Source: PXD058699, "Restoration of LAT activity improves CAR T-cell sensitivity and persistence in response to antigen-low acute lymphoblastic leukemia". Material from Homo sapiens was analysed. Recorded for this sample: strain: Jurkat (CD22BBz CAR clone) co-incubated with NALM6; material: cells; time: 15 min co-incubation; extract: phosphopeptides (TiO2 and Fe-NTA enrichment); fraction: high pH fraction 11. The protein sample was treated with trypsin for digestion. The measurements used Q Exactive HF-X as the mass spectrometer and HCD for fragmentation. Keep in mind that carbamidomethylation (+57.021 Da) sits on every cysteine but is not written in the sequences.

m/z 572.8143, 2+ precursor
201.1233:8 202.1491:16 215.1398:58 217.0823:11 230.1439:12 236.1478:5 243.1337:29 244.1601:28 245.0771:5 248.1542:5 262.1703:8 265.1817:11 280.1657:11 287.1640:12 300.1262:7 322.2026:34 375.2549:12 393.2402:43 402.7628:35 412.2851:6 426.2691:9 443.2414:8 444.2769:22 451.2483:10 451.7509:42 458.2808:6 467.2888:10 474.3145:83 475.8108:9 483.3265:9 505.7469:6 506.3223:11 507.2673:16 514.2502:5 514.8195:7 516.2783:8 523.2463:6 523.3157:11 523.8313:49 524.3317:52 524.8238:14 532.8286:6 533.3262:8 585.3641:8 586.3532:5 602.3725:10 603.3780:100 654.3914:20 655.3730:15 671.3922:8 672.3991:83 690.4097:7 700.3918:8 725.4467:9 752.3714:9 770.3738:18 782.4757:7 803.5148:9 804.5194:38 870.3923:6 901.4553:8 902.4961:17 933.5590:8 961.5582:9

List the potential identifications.
LEK(+4.03)S(+79.97)PLAGNK(+4.03) (confidence 99%)

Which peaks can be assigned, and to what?
a2 215.1398, b2 243.1337, int(EK(+4.03)-18) 244.1601, y2-17 248.1542, int(EK(+4.03)) 262.1703, y2 265.1817, int(K(+4.03)S(+79.97)) 300.1262, y3 322.2026, b3 375.2549, y4 393.2402, y8-98^2 402.7628, y8-17^2 443.2414, b4-98 444.2769, y8^2 451.7509, y9-98^2 467.2888, y5 506.3223, y9-18^2 507.2673, y9^2 516.2783, parent-98^2 523.8313, parent-98^2+i 524.3317, y6-17 586.3532, y6 603.3780, y7-98 672.3991, b7-98 725.4467, y7-18 752.3714, y7 770.3738, b8-98 782.4757, y8-98 804.5194, y8 902.4961, y9-98 933.5590

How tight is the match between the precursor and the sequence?
That is an error of 0.0 ppm, since the calculated m/z is 572.8143.

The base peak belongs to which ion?
Peak at m/z 603.3780, assigned y6: the last 6 residues (PLAGNK), charge 1+.

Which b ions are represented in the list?
b2 and b3.

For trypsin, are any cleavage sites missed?
No site was missed.